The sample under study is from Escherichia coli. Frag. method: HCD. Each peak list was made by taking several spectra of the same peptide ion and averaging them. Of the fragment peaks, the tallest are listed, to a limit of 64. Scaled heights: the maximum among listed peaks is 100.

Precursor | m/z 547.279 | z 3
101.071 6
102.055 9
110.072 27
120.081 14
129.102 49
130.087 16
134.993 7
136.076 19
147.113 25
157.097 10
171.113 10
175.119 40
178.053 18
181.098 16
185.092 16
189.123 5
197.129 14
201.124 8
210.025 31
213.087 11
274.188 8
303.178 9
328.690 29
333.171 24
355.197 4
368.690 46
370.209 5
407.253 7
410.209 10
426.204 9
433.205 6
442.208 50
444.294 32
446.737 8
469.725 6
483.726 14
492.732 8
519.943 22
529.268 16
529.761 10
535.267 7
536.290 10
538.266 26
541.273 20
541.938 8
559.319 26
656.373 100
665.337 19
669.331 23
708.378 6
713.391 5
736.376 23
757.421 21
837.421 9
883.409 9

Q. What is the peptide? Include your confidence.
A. LRHEEAM[+15.9949]TPDAVVR 99%

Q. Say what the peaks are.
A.
- y1, 175.119
- y2, 274.188
- y4, 444.294
- y5, 559.319
- y6, 656.373
- y6^2, 328.690
- y7, 757.421
- b3, 407.253
- b4, 536.290
- b5, 665.337
- b5^2, 333.171
- b6, 736.376
- b6^2, 368.690
- b7, 883.409
- b7^2, 442.208
- b8^2, 492.732
- y7-H2O^2, 370.209
- b7-H2O^2, 433.205
- b8-H2O^2, 483.726
- a6, 708.378
- AV internal, 171.113
- PD-CO internal, 185.092
- PD internal, 213.087
- imm. E, 102.055
- imm. H, 110.072

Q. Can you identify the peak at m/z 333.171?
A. The signal at m/z 333.171 is annotated b5^2: the first 5 residues (LRHEE), charge 2+.